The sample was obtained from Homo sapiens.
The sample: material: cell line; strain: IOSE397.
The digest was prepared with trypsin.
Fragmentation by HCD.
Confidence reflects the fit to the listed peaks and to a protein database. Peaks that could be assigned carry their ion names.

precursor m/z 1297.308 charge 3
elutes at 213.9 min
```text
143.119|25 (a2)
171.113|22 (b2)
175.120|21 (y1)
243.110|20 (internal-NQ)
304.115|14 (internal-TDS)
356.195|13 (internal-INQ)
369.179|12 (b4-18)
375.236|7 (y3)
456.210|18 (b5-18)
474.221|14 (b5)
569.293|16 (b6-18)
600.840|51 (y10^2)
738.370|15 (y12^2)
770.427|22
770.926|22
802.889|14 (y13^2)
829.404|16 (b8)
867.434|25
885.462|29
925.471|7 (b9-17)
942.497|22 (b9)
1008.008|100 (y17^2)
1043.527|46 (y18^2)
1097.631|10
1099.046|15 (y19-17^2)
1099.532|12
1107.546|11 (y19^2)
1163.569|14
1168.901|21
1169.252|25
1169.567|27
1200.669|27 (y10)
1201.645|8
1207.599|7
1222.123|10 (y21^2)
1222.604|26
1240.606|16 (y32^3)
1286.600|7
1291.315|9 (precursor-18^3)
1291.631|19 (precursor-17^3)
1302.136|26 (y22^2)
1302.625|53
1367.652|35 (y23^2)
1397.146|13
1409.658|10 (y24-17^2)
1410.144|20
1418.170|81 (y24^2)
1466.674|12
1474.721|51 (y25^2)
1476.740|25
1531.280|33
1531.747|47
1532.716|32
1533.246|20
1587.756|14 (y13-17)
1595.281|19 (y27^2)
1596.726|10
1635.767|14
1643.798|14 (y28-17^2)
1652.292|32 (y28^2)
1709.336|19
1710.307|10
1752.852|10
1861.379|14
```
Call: AVTDSINQLITMC[Carbamidomethyl]TQQAPGQKEC[Carbamidomethyl]DNALRELETVR (high)
PTMs: carbamidomethylation on C13 and carbamidomethylation on C23; Formula: C159H269N49O58S3; Intensity explained: 59%; Protein's organism: Homo sapiens; Measured neutral mass: 3888.902 Da